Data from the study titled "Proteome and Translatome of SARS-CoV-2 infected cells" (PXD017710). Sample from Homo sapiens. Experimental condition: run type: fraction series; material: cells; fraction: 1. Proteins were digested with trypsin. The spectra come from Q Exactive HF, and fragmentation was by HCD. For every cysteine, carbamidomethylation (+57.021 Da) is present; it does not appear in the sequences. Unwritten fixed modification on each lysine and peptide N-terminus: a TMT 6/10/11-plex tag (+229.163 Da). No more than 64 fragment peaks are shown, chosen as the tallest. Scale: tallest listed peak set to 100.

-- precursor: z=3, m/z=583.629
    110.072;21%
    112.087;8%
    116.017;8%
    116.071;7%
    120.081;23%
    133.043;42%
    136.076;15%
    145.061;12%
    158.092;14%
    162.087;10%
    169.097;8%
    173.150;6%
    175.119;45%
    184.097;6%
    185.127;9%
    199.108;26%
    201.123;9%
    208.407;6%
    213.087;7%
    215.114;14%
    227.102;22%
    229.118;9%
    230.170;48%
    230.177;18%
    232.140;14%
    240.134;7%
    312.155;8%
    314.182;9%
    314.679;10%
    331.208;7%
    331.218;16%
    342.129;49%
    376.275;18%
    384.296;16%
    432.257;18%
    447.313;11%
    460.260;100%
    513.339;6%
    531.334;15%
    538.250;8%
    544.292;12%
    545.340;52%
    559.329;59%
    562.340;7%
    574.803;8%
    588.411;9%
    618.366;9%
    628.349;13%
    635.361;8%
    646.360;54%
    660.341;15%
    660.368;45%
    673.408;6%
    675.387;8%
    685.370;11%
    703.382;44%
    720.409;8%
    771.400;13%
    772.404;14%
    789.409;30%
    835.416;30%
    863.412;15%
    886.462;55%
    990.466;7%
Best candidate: TEVSGCPEDLTVGR
Confidence: 0.99
Theoretical neutral mass: 1747.8614 Da; Bond coverage: 13 of 13; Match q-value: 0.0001; Source protein: Nucleolar protein 4-like (NOL4L, Q96MY1); Taxon: Homo sapiens
Interpreted peaks: 112.09 immonium R-NH3; 133.04 immonium C(cam); 145.06 SG internal; 158.09 y1-NH3; 175.12 y1; 199.11 PE-CO internal; 201.12 TV internal; 215.11 y2-NH3; 227.10 PE internal; 229.12 EV internal; 230.17 tag ion; 232.14 y2; 314.18 y3-NH3; 331.21 y3; 331.22 b1; 342.13 PED internal; 432.26 y4; 460.26 b2; 531.33 a3; 545.34 y5; 559.33 b3; 618.37 a4; 628.35 b4-H2O; 646.36 b4; 660.37 y6; 675.39 a5; 685.37 b5-H2O; 703.38 b5; 771.40 y7-H2O; 789.41 y7; 835.42 a6; 863.41 b6; 886.46 y8